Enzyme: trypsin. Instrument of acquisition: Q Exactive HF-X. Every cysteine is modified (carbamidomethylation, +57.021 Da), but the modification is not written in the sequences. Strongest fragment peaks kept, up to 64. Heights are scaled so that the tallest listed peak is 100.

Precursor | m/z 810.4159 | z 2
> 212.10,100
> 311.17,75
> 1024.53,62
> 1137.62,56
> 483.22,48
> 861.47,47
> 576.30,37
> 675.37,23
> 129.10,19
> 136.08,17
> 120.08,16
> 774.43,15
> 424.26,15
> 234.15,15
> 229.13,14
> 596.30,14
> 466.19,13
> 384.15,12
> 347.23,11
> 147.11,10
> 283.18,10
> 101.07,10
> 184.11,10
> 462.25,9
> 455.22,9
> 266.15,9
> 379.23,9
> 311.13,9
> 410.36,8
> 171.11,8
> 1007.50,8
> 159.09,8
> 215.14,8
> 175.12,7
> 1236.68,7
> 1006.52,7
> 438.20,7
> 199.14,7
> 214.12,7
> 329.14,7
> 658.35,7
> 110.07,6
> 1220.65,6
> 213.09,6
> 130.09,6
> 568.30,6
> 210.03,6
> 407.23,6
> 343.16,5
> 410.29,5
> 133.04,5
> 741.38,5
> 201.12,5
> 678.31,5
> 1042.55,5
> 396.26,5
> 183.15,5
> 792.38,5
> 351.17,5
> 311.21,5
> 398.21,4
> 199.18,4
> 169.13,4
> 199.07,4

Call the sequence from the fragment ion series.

The neutral mass of the precursor (m/z 810.4159, 2+) is 1618.817 Da.

y series, C-terminal residue first, counted from water plus a proton (19.018):
y1 147.11: +128.09 = K
y2 234.15: +87.04 = S
y3 347.23: +113.08 = L/I
y4 462.25: +115.02 = D
y5 576.30: +114.05 = N
y6 675.37: +99.07 = V
y7 774.43: +99.06 = V
y8 861.47: +87.04 = S
y9 1024.53: +163.06 = Y
y10 1137.62: +113.09 = L/I
y11 1236.68: +99.06 = V
Difference between MH+ and the last y ion: 383.14 = a gap (residues unknown)

From a start of one proton (1.007), the b ions read from the N-terminal end:
b(n) 384.15: +383.14 = a gap (residues unknown)
b(n) 483.22: +99.07 = V
b(n) 596.30: +113.08 = L/I

Result: [383.14 Da]VLYSVVNDLSK, incomplete where a mass is shown. Read L as L or I.

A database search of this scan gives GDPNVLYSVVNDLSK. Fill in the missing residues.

GDPN accounts for the 383.14 gap (calc. 383.144).
Its calculated mass is 1618.820 Da, and the precursor gives 1618.817.

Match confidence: high, 99%
Fragment annotation:
y1-H2O: 129.10
y1-NH3: 130.09
immonium Y: 136.08
y1: 147.11
int(PN-CO): 184.11
int(VV): 199.14
int(LS): 201.12
int(PN): 212.10
int(DP): 213.09
int(NV): 214.12
y2: 234.15
int(PNV): 311.17
int(VND): 329.14
int(NDL): 343.16
y3: 347.23
b4: 384.15
int(PNVL): 424.26
a5: 455.22
y4: 462.25
b5-NH3: 466.19
b5: 483.22
a6: 568.30
y5: 576.30
b6: 596.30
y6-NH3: 658.35
y6: 675.37
y7: 774.43
y8: 861.47
y9-H2O: 1006.52
y9-NH3: 1007.50
y9: 1024.53
y10: 1137.62
y11: 1236.68